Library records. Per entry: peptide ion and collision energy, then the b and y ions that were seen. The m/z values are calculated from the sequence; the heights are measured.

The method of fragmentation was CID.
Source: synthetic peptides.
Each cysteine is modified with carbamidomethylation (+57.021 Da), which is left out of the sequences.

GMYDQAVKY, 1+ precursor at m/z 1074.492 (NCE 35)
310.176 <4> y2; 352.133 <4> b3; 409.245 <10> y3; 467.159 <20> b4; 480.282 <11> y4; 595.218 <8> b5; 608.340 <25> y5; 666.255 <55> b6; 723.367 <11> y6; 765.324 <100> b7;
886.430 <16> y7; 893.419 <11> b8; 1017.471 <1> y8

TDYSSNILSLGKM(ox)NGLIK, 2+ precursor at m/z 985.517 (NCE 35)
373.281 <2> y3; 380.145 <1> b3; 430.302 <24> y4; 467.177 <2> b4; 495.294 <1> y9++; 544.345 <3> y5; 554.209 <2> b5; 595.352 <3> y11++; 640.330 <1> b12++; 668.252 <4> b6;
691.381 <5> y6; 708.916 <2> y13++; 770.869 <1> b14++; 781.336 <19> b7; 795.948 <5> y15++; 819.476 <4> y7; 855.922 <2> b16++; 876.497 <22> y8; 877.479 <100> y16++; 894.420 <14> b8;
934.993 <1> y17++; 989.581 <1> y9; 1076.613 <29> y10; 1094.536 <5> b10; 1151.558 <2> b11; 1189.697 <18> y11; 1279.653 <2> b12; 1302.781 <2> y12; 1416.824 <2> y13; 1426.688 <6> b13;
1503.856 <1> y14; 1540.731 <1> b14; 1590.888 <1> y15; 1597.753 <1> b15; 1710.837 <2> b16; 1823.921 <1> b17; 1868.979 <1> y17

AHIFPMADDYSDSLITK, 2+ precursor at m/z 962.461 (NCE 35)
322.187 <22> b3; 361.245 <1> y3; 442.210 <1> b8++; 469.256 <19> b4; 474.329 <1> y4; 499.724 <1> b9++; 521.259 <1> y9++; 561.361 <7> y5; 566.309 <1> b5; 581.255 <1> b10++;
614.291 <1> y11++; 624.771 <1> b11++; 676.388 <1> y6; 679.811 <1> y12++; 697.349 <3> b6; 725.801 <1> b13++; 763.420 <3> y7; 768.386 <5> b7; 782.343 <1> b14++; 801.871 <7> y14++;
838.885 <1> b15++; 858.413 <1> y15++; 883.413 <5> b8; 889.409 <2> b16++; 926.483 <12> y8; 926.943 <12> y16++; 998.440 <5> b9; 1041.510 <7> y9; 1156.537 <9> y10; 1161.503 <2> b10;
1227.574 <7> y11; 1248.535 <1> b11; 1358.614 <5> y12; 1363.562 <6> b12; 1450.594 <1> b13; 1455.667 <100> y13; 1563.678 <3> b14; 1602.736 <42> y14; 1676.762 <5> b15; 1715.820 <18> y15;
1777.810 <1> b16; 1852.879 <1> y16

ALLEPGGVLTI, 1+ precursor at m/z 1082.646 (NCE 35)
346.234 <1> y3; 427.255 <1> b4; 445.302 <1> y4; 502.324 <1> y5; 524.308 <1> b5; 559.345 <1> y6; 581.329 <1> b6; 638.351 <10> b7; 656.398 <100> y7; 737.419 <44> b8;
785.440 <11> y8; 850.503 <42> b9; 898.524 <6> y9; 951.551 <45> b10; 1011.608 <1> y10

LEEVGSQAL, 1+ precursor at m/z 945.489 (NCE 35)
331.198 <2> y3; 372.177 <9> b3; 418.230 <2> y4; 471.245 <11> b4; 475.251 <8> y5; 528.266 <6> b5; 574.320 <26> y6; 615.298 <8> b6; 703.362 <23> y7; 743.357 <82> b7;
814.394 <100> b8; 832.405 <14> y8

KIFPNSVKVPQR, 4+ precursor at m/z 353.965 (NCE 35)
152.092 <1> y2++; 175.119 <9> y1; 195.131 <2> b3++; 200.619 <15> y3++; 242.186 <5> b2; 242.826 <6> y6+++; 243.657 <3> b4++; 250.153 <2> y4++; 300.679 <23> b5++; 303.178 <7> y2;
305.520 <10> b8+++; 338.543 <19> b9+++; 363.735 <54> y6++; 389.255 <47> b3; 391.224 <14> y10+++; 393.729 <9> b7++; 400.230 <19> y3; 407.251 <100> y7++; 428.919 <40> y11+++; 464.272 <15> y8++;
486.307 <11> b4; 499.299 <12> y4; 507.311 <2> b9++; 512.799 <2> y9++; 586.333 <2> y10++; 600.350 <9> b5; 627.394 <1> y5; 642.875 <1> y11++; 687.382 <1> b6; 726.462 <1> y6;
786.451 <1> b7; 813.494 <1> y7

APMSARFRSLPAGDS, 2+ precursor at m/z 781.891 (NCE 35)
221.077 <1> y2; 278.098 <1> y3; 300.138 <1> b3; 349.135 <1> y4; 381.192 <1> b7++; 387.170 <1> b4; 446.188 <4> y5; 458.207 <1> b5; 459.242 <1> b8++; 475.241 <1> y9++;
502.758 <2> b9++; 553.291 <1> y10++; 559.272 <4> y6; 559.300 <4> b10++; 588.810 <1> y11++; 607.827 <1> b11++; 614.308 <1> b6; 632.326 <2> y12++; 643.345 <1> b12++; 646.304 <1> y7;
671.856 <2> b13++; 697.846 <1> y13++; 729.370 <100> b14++; 746.372 <2> y14++; 761.376 <1> b7; 802.405 <1> y8; 917.477 <1> b8; 949.474 <2> y9; 1004.509 <1> b9; 1105.575 <1> y10;
1117.594 <1> b10; 1176.612 <1> y11; 1214.646 <1> b11; 1263.644 <1> y12; 1285.683 <1> b12; 1342.705 <1> b13; 1394.685 <1> y13

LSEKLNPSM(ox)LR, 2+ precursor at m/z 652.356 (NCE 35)
201.123 <1> b2; 286.176 <1> b5++; 288.203 <4> y2; 310.165 <4> y5++; 330.166 <4> b3; 343.198 <1> b6++; 367.187 <1> y6++; 423.729 <2> y7++; 435.238 <3> y3; 435.240 <3> b8++;
458.261 <16> b4; 487.776 <29> y8++; 508.758 <1> b9++; 522.270 <9> y4; 552.298 <25> y9++; 565.300 <10> b10++; 571.345 <35> b5; 595.814 <18> y10++; 619.323 <100> y5; 685.388 <35> b6;
733.366 <87> y6; 782.441 <15> b7; 846.450 <60> y7; 869.473 <2> b8; 974.545 <6> y8; 1016.508 <2> b9; 1103.588 <2> y9; 1129.592 <7> b10; 1190.620 <1> y10

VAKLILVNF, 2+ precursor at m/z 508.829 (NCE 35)
166.086 <8> y1; 171.113 <3> b2; 263.192 <16> b5++; 280.129 <63> y2; 299.208 <2> b3; 369.268 <2> b7++; 379.198 <16> y3; 412.292 <9> b4; 426.289 <21> b8++; 459.295 <1> y8++;
492.282 <70> y4; 525.376 <72> b5; 605.366 <5> y5; 638.460 <25> b6; 718.450 <8> y6; 737.528 <100> b7; 846.545 <13> y7; 851.571 <23> b8; 917.582 <2> y8

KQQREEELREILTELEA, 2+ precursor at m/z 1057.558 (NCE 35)
332.182 <1> y3; 385.219 <1> b3; 461.224 <1> y4; 521.270 <1> b8++; 537.295 <1> y9++; 541.320 <7> b4; 562.272 <1> y5; 599.320 <5> b9++; 658.359 <1> y11++; 663.842 <17> b10++;
670.363 <10> b5; 675.356 <1> y6; 720.384 <11> b11++; 776.926 <7> b12++; 787.401 <3> y13++; 788.440 <4> y7; 799.406 <30> b6; 827.450 <11> b13++; 865.452 <9> y14++; 891.971 <98> b14++;
917.483 <4> y8; 928.448 <60> b7; 929.481 <21> y15++; 948.513 <27> b15++; 993.511 <14> y16++; 1013.034 <100> b16++; 1041.532 <6> b8; 1073.584 <6> y9; 1186.668 <66> y10; 1197.633 <8> b9;
1315.710 <28> y11; 1326.676 <2> b10; 1439.760 <1> b11; 1444.753 <13> y12; 1552.844 <1> b12; 1573.796 <10> y13; 1653.892 <1> b13; 1729.897 <1> y14; 1782.934 <1> b14; 1857.955 <1> y15;
1896.019 <1> b15; 1986.014 <1> y16

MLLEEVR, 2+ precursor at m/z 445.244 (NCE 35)
175.119 <2> y1; 245.132 <34> b2; 274.187 <6> y2; 323.182 <5> y5++; 358.216 <9> b3; 379.724 <2> y6++; 403.230 <8> y3; 487.258 <3> b4; 532.273 <28> y4; 616.301 <2> b5;
645.357 <100> y5; 715.370 <1> b6; 758.441 <12> y6

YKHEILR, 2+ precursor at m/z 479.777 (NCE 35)
175.119 <12> y1; 279.637 <12> b4++; 288.203 <10> y2; 292.166 <37> b2; 334.198 <30> y5++; 336.179 <6> b5++; 398.245 <5> y6++; 401.287 <32> y3; 429.224 <8> b3; 530.330 <18> y4;
558.267 <4> b4; 667.389 <100> y5; 671.351 <11> b5; 784.435 <8> b6; 795.484 <1> y6

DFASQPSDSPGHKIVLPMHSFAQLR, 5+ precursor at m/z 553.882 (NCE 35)
175.119 <13> y1; 208.634 <2> y3++; 244.153 <3> y4++; 263.103 <62> b2; 288.203 <9> y2; 330.504 <2> y8+++; 334.140 <23> b3; 361.203 <3> y6++; 400.550 <4> y10+++; 416.262 <7> y3;
421.172 <18> b4; 429.733 <8> y7++; 433.573 <3> y11+++; 452.206 <4> b13+++; 471.267 <12> y12+++; 487.299 <18> y4; 495.253 <6> y8++; 522.923 <18> b15+++; 543.779 <44> y9++; 549.230 <1> b5;
559.652 <6> y14+++; 560.618 <4> b16+++; 578.659 <34> y15+++; 592.969 <7> b17+++; 600.321 <45> y10++; 611.010 <72> y16+++; 613.757 <17> b12++; 634.367 <62> y5; 636.649 <16> b18+++; 640.021 <49> y17+++;
646.283 <38> b6; 649.856 <20> y11++; 677.805 <7> b13++; 682.335 <16> b19+++; 706.398 <23> y12++; 707.374 <28> y19+++; 711.346 <29> b20+++; 721.399 <19> y6; 734.347 <100> b14++; 760.369 <2> b21+++;
770.445 <4> y13++; 782.411 <8> y21+++; 783.881 <6> b15++; 811.422 <2> y22+++; 826.734 <1> b23+++; 840.423 <3> b16++; 848.342 <3> b8; 858.458 <5> y7; 864.429 <2> b24+++; 867.485 <1> y15++;
884.123 <1> y24+++; 916.012 <3> y16++; 935.374 <2> b9; 954.470 <1> b18++; 959.528 <1> y17++; 989.499 <1> y8; 1022.999 <1> b19++; 1032.427 <1> b10; 1060.557 <1> y19++; 1066.515 <6> b20++;
1086.551 <2> y9; 1089.448 <1> b11; 1109.083 <1> y20++; 1173.113 <1> y21++; 1175.568 <1> b22++; 1199.635 <1> y10; 1298.704 <1> y11; 1354.602 <1> b13